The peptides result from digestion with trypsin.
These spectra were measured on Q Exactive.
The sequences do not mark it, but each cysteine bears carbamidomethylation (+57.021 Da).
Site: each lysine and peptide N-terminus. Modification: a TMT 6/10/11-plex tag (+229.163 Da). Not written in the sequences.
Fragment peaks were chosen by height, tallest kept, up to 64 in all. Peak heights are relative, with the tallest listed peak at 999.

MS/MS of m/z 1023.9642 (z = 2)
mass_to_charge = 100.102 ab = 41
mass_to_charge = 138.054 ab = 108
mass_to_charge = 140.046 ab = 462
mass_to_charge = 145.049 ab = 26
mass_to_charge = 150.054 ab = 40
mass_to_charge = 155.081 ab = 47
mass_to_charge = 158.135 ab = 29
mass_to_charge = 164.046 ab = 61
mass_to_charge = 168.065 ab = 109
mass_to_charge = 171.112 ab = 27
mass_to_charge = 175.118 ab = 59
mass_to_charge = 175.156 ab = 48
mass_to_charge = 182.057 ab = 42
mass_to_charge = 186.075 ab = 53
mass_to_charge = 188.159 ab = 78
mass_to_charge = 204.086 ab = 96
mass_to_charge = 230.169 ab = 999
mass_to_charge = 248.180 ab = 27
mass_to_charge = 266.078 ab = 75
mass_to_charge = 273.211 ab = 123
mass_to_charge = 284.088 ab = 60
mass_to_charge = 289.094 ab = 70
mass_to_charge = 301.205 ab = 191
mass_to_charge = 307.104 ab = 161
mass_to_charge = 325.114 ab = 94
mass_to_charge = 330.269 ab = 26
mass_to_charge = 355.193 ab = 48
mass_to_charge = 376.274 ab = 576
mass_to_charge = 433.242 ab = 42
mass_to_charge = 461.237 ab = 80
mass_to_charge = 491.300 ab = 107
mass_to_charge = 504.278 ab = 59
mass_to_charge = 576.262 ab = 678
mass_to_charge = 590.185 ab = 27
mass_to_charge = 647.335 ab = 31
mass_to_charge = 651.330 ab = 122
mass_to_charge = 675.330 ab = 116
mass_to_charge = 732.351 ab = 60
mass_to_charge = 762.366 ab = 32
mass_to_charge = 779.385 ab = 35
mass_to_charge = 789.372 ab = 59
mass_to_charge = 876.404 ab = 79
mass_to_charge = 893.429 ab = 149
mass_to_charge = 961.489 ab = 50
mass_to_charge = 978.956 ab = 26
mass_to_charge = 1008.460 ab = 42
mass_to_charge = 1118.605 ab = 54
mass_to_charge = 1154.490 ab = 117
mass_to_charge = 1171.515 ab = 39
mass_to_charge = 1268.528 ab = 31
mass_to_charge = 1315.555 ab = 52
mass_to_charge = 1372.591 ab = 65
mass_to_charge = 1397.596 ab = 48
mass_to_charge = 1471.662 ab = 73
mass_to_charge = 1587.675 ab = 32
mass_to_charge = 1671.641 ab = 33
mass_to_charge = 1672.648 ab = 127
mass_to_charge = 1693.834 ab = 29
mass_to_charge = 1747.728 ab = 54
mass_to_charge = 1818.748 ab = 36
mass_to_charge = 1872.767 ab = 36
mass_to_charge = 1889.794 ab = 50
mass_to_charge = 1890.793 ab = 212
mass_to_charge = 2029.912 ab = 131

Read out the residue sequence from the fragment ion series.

At charge 2+, a precursor m/z of 1023.9642 gives a neutral mass of 2045.914 Da.

We read the y series from the C-terminus, starting from water plus a proton (19.018):
y1 376.274: +357.256 = K(+229.16)
y2 491.300: +115.026 = D
y3 651.330: +160.030 = C(+57.02)
y4 779.385: +128.055 = Q
y5 893.429: +114.044 = N
y6 1008.460: +115.031 = D
y7 1171.515: +163.055 = Y
y? 1372.591: +201.076 = a gap that fits N + S (order open)
y? 1471.662: +99.071 = V
Subtracting the last y ion from MH+: 575.26 = a gap that fits C(+57.02) + W, after taking off the terminal +229.16 (order open)

b ions in order from the N-terminus, measured from a proton (1.007):
b1 301.205: +300.198 = A with the terminal +229.16
b2 461.237: +160.032 = C(+57.02)
b3 576.262: +115.025 = D
b4 675.330: +99.068 = V
b5 732.351: +57.021 = G
b6 789.372: +57.021 = G
b7 876.404: +87.032 = S
b9 1154.490: +278.086 = a gap that fits D + Y, or M + M(+15.99) (order open)
b10 1268.528: +114.038 = N
b? 1671.641: +403.113 = unidentified residues
(MH+ - H2O) less the final b ion: 357.27 = K(+229.16)

The assignment is ACDVGGSYDNQCDK, and calculation gives its mass as 2045.919 Da.

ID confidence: 99%
Peak identities:
whole tag	230.17
a1	273.21
internal-QC	289.09
b1	301.21
y1	376.27
a2	433.24
b2	461.24
y2	491.30
b3	576.26
a4	647.34
y3	651.33
b4	675.33
b5	732.35
y4-NH3	762.37
y4	779.39
b6	789.37
b7	876.40
y5	893.43
y6	1008.46
b9	1154.49
y7	1171.52
b10	1268.53
y10	1372.59
y11	1471.66
b13	1671.64